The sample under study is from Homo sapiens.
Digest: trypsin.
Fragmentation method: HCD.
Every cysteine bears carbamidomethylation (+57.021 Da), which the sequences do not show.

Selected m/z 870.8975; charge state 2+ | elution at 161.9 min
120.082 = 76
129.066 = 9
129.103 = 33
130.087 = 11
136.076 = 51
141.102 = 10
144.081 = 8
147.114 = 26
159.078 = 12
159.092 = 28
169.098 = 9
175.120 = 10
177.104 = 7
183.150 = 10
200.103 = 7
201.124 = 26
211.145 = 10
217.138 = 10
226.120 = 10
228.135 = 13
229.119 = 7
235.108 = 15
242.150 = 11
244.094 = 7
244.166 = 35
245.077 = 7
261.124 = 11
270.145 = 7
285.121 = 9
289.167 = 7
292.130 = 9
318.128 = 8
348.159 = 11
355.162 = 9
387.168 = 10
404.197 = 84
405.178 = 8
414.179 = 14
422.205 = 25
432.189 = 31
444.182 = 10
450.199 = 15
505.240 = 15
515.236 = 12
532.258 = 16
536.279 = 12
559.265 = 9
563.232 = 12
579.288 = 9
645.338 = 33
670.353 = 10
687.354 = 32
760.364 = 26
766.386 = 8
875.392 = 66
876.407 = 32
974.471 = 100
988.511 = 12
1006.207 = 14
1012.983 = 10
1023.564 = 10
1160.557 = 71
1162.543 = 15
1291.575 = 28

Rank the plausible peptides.
TGSGFMWVDDIQCPK
Conf.: high, 99%

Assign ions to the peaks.
immonium F (120.082), y1-H2O (129.103), y1-NH3 (130.087), y1 (147.114), b2 (159.078), immonium W (159.092), internal DI-CO (201.124), internal DI (229.119), internal IQ (242.150), y2 (244.166), b4-H2O (285.121), internal SGF (292.130), internal MW (318.128), y3-NH3 (387.168), y3 (404.197), a5 (422.205), b5-H2O (432.189), b5 (450.199), y4-NH3 (515.236), y4 (532.258), b6-H2O (563.232), y5 (645.338), y6 (760.364), y7 (875.392), y8 (974.471), y9 (1160.557), y10 (1291.575)

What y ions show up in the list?
y1, y2, y3, y4, y5, y6, y7, y8, y9 and y10.